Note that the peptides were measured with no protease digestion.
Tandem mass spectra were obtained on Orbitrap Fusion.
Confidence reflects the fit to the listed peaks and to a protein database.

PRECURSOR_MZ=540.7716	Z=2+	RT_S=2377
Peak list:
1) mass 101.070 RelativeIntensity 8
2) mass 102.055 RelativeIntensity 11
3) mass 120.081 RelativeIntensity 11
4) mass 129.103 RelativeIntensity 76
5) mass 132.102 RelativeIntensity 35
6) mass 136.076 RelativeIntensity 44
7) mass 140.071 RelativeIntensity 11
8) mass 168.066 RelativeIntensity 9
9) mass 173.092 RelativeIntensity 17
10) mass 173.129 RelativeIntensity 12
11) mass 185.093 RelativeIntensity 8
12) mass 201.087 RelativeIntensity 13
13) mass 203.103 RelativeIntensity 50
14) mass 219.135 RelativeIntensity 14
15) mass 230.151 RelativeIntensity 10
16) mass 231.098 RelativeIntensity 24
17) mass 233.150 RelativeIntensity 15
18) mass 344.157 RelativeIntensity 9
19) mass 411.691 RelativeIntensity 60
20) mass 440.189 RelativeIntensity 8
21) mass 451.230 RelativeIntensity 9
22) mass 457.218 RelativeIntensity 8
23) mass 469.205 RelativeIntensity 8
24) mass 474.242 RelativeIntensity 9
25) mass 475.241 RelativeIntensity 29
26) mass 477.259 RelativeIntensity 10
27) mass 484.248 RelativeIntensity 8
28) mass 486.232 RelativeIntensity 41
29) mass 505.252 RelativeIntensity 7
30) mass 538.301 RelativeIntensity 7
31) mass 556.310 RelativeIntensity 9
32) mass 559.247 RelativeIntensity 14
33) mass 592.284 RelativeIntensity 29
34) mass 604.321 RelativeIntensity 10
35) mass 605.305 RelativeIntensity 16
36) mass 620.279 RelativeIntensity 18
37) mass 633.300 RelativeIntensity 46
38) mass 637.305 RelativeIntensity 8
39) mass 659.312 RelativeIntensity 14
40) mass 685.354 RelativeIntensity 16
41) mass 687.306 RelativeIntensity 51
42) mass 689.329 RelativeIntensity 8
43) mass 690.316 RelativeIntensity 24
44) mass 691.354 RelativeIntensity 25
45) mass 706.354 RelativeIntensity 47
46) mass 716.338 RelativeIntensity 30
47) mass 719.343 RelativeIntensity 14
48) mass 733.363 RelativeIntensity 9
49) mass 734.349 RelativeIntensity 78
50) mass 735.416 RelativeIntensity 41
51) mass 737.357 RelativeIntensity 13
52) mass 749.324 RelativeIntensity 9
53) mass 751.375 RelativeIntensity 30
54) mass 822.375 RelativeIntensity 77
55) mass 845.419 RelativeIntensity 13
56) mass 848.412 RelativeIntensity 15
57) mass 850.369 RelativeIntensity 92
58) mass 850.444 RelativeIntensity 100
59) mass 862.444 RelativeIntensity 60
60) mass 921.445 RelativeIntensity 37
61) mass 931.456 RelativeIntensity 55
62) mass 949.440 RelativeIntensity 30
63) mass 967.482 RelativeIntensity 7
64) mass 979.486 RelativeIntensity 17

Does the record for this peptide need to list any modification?
No, nothing to report.

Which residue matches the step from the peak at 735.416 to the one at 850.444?
A residue mass of 115.027, that of aspartate (D), matches the observed gap of 115.028.

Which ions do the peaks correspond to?
  101.070 Q immonium
  102.055 E immonium
  132.102 y1
  136.076 Y immonium
  203.103 a2
  231.098 b2
  344.157 b6^2
  457.218 internal DGRQ
  505.252 internal GRQY
  559.247 b5
  659.312 a6
  687.306 b6
  735.416 y6
  822.375 a7
  850.369 b7
  850.444 y7
  921.445 a8
  949.440 b8
  979.486 y8

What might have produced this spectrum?
TEDGRQYVI
Chance of being right: 99%
Probably co-isolated: REAEFTKSI (2+), giving y2 219.135, b4 486.232, b5 633.300, b6 734.349, b7 862.444